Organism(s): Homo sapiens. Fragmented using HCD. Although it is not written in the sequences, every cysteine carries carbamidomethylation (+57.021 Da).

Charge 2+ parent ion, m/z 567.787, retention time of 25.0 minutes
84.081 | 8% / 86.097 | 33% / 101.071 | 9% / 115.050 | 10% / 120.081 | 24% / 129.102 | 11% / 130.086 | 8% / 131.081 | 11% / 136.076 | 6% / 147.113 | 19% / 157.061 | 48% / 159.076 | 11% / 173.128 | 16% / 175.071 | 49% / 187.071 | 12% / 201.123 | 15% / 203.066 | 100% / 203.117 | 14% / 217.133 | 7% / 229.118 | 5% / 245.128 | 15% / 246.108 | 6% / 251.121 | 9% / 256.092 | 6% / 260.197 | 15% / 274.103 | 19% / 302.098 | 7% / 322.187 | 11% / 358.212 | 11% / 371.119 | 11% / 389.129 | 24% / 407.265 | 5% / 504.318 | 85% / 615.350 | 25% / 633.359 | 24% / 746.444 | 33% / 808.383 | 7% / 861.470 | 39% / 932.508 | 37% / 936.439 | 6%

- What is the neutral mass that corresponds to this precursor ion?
  The calculation (m/z − 1.00728) × 2 returns 1133.559 Da.

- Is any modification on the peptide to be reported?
  Modifications to report: none.

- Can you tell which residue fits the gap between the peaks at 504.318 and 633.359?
  Taking the difference yields 129.041, in agreement with glutamate (E), residue mass 129.043.

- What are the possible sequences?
  SDADIEPFLK
Confidence: very high
Could also be: nothing close

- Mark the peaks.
  84.08: imm. K-NH3; 86.10: imm. L/I; 120.08: imm. F; 129.10: y1-H2O; 130.09: y1-NH3; 147.11: y1; 159.08: int. DA-CO; 175.07: a2; 187.07: int. DA; 201.12: int. DI-CO; 203.07: b2; 217.13: int. PF-CO; 229.12: int. DI; 245.13: int. PF; 246.11: a3; 256.09: b3-H2O; 260.20: y2; 274.10: b3; 302.10: int. DAD; 358.21: int. PFL; 371.12: b4-H2O; 389.13: b4; 407.27: y3; 504.32: y4; 615.35: y5-H2O; 633.36: y5; 746.44: y6; 861.47: y7; 932.51: y8

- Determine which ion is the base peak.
  m/z 203.066, ion b2, the first 2 residues (SD), charge 1+.

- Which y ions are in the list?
  y1, y2, y3, y4, y5, y6, y7 and y8.

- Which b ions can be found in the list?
  b2, b3 and b4.